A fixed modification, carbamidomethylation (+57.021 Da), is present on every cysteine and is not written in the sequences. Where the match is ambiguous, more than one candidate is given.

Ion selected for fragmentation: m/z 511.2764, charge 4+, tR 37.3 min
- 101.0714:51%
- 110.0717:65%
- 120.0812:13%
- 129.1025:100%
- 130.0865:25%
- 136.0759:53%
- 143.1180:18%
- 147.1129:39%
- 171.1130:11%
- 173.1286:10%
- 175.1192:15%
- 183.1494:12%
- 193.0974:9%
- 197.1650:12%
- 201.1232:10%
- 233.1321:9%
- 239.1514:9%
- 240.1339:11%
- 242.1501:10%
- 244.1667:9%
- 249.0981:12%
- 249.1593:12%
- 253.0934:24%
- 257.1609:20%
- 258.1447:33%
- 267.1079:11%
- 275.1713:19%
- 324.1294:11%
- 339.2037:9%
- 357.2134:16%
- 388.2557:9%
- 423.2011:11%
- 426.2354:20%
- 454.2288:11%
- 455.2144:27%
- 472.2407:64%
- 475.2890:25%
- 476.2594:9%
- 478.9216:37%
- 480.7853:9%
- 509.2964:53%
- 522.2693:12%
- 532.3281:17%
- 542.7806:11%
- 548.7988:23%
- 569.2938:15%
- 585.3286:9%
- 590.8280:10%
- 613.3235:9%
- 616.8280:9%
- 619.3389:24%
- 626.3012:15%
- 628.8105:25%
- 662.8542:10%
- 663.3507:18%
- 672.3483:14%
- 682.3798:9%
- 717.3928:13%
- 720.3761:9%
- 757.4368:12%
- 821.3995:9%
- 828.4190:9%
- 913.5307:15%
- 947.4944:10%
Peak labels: 147.1129 y1, 275.1713 y2, 388.2557 y3, 475.2890 y4, 717.3928 y6, 616.8280 y10++, 357.2134 b3, 472.2407 b4, 569.2938 b5, 682.3798 b6, 947.4944 b8, 542.7806 b9++, 663.3507 b11++, 720.3761 b12++, 129.1025 y1-H2O, 130.0865 y1-NH3, 257.1609 y2-H2O, 258.1447 y2-NH3, 828.4190 y7-NH3, 672.3483 y11-NH3++, 339.2037 b3-H2O, 454.2288 b4-H2O, 455.2144 b4-NH3, 476.2594 internal PLQH, 613.3235 internal PLQHH, 101.0714 imm(Q), 110.0717 imm(H)
Best match: KIDDPLQHHLQNQSIQK
P(correct): 0.99
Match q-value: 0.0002
Observed mass: 2041.076 Da
Stretches of unproven order: K1-D3, L10-Q11
Probable second peptide in the scan: DHAVVVGVYRPPPK/3 at m/z 511.96, with 244.1667 y2, 253.0934 b2, 324.1294 b3, 423.2011 b4, 522.2693 b5, 757.4368 y6, 913.5307 y8

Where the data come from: The sample was sourced from Homo sapiens. Sample details: strain: VCaP; material: prostate cancer cell line. Enzyme: trypsin. Instrument used: Q Exactive Plus. Fragmentation used: HCD.